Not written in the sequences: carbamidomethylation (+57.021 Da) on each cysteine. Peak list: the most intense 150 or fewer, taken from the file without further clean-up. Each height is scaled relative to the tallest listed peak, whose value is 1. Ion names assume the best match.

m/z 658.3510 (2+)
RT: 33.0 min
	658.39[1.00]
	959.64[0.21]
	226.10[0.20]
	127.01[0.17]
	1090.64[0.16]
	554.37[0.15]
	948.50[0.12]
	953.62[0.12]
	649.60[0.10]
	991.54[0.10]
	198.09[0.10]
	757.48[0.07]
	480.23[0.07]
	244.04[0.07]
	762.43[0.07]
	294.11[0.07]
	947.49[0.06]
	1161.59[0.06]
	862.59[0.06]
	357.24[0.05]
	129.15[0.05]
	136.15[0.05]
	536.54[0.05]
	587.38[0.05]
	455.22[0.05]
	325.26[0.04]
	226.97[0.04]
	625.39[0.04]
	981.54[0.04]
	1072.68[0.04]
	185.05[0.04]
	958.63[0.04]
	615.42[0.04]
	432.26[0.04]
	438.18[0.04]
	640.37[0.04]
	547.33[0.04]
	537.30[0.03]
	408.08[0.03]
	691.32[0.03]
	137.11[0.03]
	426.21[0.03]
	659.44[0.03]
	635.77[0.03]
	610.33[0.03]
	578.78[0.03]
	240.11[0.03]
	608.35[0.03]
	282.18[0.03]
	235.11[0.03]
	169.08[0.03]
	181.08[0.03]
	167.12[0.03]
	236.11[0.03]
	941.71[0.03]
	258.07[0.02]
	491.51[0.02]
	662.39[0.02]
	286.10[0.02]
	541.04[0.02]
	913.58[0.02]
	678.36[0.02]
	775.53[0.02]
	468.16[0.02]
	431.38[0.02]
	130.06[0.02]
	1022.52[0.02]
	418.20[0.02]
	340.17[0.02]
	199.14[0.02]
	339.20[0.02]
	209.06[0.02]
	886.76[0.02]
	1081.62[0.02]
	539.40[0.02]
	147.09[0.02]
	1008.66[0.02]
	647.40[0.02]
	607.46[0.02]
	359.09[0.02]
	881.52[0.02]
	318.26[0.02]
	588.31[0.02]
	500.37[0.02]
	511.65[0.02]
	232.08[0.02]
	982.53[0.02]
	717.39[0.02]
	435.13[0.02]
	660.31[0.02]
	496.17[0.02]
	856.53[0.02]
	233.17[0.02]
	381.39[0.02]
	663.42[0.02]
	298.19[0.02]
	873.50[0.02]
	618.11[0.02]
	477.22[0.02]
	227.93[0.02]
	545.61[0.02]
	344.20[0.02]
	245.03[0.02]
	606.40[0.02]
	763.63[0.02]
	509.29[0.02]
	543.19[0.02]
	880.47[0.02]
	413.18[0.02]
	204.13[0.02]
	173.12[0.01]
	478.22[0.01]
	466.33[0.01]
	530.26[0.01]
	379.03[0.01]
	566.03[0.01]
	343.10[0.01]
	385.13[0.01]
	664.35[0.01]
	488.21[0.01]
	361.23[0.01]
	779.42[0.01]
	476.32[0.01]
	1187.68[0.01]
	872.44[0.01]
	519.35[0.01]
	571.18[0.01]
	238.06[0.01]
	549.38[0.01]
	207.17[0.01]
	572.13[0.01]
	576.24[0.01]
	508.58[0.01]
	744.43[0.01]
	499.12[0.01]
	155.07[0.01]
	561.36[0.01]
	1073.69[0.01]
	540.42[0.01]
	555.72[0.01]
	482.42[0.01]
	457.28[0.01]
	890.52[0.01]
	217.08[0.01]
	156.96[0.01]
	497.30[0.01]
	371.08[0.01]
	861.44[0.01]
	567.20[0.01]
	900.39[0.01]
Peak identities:
y1 +R(+10): 185.05
y2 +P: 282.18
y3 +K(+8): 418.20
y4 +E: 547.33
y5 +D: 662.39
y6 +L: 775.53
y7 +S: 862.59
y8 +P: 959.64
y8++: 480.23
y9 +L: 1072.68
y10 +D: 1187.68
b2 +QD: 244.04
b3 +L: 357.24
y1-H2O: 167.12
b2-H2O: 226.10
b3-H2O: 339.20
b3-NH3: 340.17
b8-H2O: 880.47
b8-NH3: 881.52
a4: 426.21
precursor-H2O++: 649.60
y9 M+1: 1073.69
Sequence: QDLPSLDEK(+8)PR(+10)
Match confidence: 0.99
Elemental formula: C43[13C]12H92N10[15N]6O20; Matched intensity: 20%; Backbone bonds with an ion: 10 of 10; From protein: Heat shock protein 105 kDa (HSPH1, Q92598); Species: Homo sapiens; Stretches of unproven order: none

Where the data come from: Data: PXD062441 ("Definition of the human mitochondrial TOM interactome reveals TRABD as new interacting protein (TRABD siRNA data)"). Taxonomy: Homo sapiens. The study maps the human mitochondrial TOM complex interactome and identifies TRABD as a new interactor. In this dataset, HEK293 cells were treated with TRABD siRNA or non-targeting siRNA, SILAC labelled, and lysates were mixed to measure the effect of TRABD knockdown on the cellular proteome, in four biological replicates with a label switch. Conditions of this sample: strain: HEK293 Flp-In T-REx; material: whole cell lysate; medium: SILAC DMEM high glucose with 10% dialyzed FBS; time: 72 h after siRNA transfection; silac mix: TRABD siRNA versus non-targeting siRNA. The digest was prepared with trypsin. The fragmentation method was HCD, and the measurements were made on Orbitrap Ascend. The fragment scans are low resolution (about ±0.5 m/z).